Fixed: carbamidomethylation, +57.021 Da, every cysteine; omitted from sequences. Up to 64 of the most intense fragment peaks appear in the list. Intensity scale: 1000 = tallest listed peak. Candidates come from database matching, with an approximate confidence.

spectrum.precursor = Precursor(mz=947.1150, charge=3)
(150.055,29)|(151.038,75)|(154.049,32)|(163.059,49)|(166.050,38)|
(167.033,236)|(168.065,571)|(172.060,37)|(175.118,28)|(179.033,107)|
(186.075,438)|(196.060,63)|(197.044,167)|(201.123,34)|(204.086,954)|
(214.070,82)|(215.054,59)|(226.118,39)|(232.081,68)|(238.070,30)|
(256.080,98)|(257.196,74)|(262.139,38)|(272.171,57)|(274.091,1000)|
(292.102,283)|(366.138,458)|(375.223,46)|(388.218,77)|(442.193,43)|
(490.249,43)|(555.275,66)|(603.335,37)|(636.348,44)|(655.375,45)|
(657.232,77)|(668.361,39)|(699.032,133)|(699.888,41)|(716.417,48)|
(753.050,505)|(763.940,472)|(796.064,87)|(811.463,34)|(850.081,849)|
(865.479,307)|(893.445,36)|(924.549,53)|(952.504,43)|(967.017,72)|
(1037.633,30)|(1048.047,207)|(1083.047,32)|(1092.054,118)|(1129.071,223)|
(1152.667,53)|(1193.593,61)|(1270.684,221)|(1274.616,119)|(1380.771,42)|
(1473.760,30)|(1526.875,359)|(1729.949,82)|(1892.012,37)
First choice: KKPT(+1312.46)ENIIIDLDK [90%]
Mods: O-linked sugar of composition HexNAc2Hex2NeuAc2 on T4; Molecular formula: C118H199N21O58; Calculated monoisotopic mass: 2838.3268 Da; Precursor mass error: -1.3 ppm; Observed mass: 2838.323 Da; Residues whose order the peaks leave open: P3-I7
Explained peaks:
NeuAc-H2O oxonium: 274.09
HexNAc oxonium: 204.09
HexNAc-2H2O oxonium: 168.07
Y0 2+: 763.94
HexHexNAc oxonium: 366.14
HexNAc-H2O oxonium: 186.08
Y0: 1526.88
Y1 2+: 865.48
NeuAc oxonium: 292.10
y11: 1270.68
Y1: 1729.95
HexHexNAcNeuAc oxonium: 657.23
b2: 257.20
int PTENI: 555.28
b8: 924.55
b10: 1152.67
y6: 716.42
y3: 375.22
int PTEN: 442.19
y4: 490.25
b12: 1380.77
y12 2+: 699.89
int PTENII: 668.36
y2: 262.14
y5: 603.34
b7: 811.46
b9: 1037.63

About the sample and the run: Protease used: trypsin. The technique used to fragment the peptides was HCD.